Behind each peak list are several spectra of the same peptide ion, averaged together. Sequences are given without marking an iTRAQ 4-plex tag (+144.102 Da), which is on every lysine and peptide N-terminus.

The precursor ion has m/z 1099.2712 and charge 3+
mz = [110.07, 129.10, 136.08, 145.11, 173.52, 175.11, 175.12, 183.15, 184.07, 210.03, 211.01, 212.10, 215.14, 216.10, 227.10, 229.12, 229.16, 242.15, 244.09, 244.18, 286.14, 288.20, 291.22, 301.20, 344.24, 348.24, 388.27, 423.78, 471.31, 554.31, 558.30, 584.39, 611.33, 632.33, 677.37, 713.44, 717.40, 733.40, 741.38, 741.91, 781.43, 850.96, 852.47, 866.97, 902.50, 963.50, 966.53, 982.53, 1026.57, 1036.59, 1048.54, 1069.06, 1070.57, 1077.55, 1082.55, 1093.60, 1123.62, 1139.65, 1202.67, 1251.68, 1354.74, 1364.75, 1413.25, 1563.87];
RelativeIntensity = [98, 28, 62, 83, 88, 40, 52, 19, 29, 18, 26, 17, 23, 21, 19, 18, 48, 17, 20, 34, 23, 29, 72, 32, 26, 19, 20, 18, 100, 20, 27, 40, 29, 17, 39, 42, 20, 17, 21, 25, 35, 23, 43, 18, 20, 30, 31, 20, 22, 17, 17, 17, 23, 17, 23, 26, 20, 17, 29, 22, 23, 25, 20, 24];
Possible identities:
1. VGAVLEQGQLQNTLHAQLQSALAGLGHEIR [0.99]
Calculated mass: 3294.7919 Da; Intensity explained: 53%; Bonds covered: 20 of 29
Identified fragments:
ion	m/z
y1	175.12
y2	288.20
y4	554.31
y5	611.33
y7	781.43
y8	852.47
y10	1036.59
y11	1123.62
y12	1251.68
y13	1364.75
y15	1563.87
y16++	850.96
y26++	1413.25
b1	244.18
b2	301.20
b4	471.31
b5	584.39
b6	713.44
b9	1026.57
b10	1139.65
b15++	866.97
b16++	902.50
b17++	966.53
y20-NH3++	1070.57
a3	344.24
prec-NH3+++	1093.60
internal TL	215.14
internal NT	216.10
internal QL	242.15
imm. H	110.07
whole tag	145.11

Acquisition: Sample: Plasmodium falciparum. MS/MS fragmentation: HCD.